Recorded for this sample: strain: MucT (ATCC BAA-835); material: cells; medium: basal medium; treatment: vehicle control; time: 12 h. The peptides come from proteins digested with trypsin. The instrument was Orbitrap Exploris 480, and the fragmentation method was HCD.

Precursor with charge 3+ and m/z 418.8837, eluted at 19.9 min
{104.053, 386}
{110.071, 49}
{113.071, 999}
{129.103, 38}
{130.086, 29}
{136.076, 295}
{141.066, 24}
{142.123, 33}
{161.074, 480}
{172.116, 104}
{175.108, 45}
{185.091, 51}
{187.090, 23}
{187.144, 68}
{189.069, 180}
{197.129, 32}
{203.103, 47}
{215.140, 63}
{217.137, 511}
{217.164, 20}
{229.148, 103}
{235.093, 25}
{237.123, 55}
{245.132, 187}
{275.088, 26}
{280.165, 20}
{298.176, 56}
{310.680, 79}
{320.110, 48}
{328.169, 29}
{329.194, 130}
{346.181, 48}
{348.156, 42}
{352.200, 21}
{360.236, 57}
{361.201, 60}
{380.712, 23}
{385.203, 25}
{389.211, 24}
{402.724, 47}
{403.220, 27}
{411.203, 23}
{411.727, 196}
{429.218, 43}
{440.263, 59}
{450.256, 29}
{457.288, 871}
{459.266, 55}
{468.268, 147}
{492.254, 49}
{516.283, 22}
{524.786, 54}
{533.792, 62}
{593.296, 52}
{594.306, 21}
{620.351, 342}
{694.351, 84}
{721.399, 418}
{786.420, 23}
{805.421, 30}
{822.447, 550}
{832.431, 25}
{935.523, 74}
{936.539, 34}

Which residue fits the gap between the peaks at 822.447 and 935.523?
A difference of 113.076 is observed; it matches leucine or isoleucine (L/I), residue mass 113.084.

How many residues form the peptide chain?
Number of residues: 11.

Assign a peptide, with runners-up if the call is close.
1. GMMLTTYPGRK (confidence 0.99)

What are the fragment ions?
y4 at 457.288 | y7 at 822.447 | internal ML-CO at 217.137 | a2 at 161.074 | y6 at 721.399 | imm(M) at 104.053 | y5 at 620.351 | imm(Y) at 136.076 | y7++ at 411.727 | internal ML at 245.132 | b2 at 189.069 | y8++ at 468.268 | y4++ at 229.148 | y5++ at 310.680 | y8 at 935.523 | internal LT-CO at 187.144 | internal LT at 215.140 | y9++ at 533.792 | y6++ at 361.201 | y4-NH3 at 440.263 | y3 at 360.236 | y8-H2O++ at 459.266 | y9-H2O++ at 524.786 | internal TT-H2O at 185.091 | internal MLT at 346.181 | b3 at 320.110 | y7-H2O++ at 402.724 | internal TT at 203.103 | internal TT-CO at 175.108 | y1-H2O at 129.103 | internal LT-H2O at 197.129 | y7-NH3 at 805.421 | internal MLT-H2O at 328.169 | y1-NH3 at 130.086 | y6-H2O++ at 352.200

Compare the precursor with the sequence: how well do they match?
We calculate m/z 418.8826, so the error is +2.6 ppm.

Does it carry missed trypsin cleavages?
1: after R10.